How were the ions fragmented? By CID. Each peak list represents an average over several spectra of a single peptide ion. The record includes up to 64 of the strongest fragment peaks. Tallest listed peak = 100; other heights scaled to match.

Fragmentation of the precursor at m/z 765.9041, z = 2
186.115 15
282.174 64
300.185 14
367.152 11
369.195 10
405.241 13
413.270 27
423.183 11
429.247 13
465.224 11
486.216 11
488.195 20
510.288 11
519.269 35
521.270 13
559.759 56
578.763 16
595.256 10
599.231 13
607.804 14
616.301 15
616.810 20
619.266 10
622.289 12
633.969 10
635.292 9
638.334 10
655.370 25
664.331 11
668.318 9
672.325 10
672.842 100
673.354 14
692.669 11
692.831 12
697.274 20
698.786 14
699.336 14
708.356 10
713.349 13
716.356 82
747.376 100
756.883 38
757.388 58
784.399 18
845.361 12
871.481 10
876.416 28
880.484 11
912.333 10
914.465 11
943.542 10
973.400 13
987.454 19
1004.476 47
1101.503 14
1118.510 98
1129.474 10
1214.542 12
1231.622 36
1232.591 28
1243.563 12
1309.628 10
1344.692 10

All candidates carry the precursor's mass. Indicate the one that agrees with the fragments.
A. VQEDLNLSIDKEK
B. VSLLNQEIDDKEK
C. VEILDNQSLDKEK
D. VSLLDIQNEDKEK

B

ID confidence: 99%
Matched peaks:
b3-H2O: 282.174
b3: 300.185
b4: 413.270
int(QEID): 486.216
int(DDKE): 488.195
b5-NH3: 510.288
y4: 519.269
y9++: 559.759
y10++: 616.301
y10++ isotope: 616.810
b6-NH3: 638.334
b6: 655.370
y11-NH3++: 664.331
y11++: 672.842
y11++ isotope: 673.354
b12++: 692.831
y12++: 716.356
y6: 747.376
precursor-H2O++: 756.883
precursor-NH3++: 757.388
b7: 784.399
y7: 876.416
y8-NH3: 987.454
y8: 1004.476
y9-NH3: 1101.503
y9: 1118.510
y11: 1344.692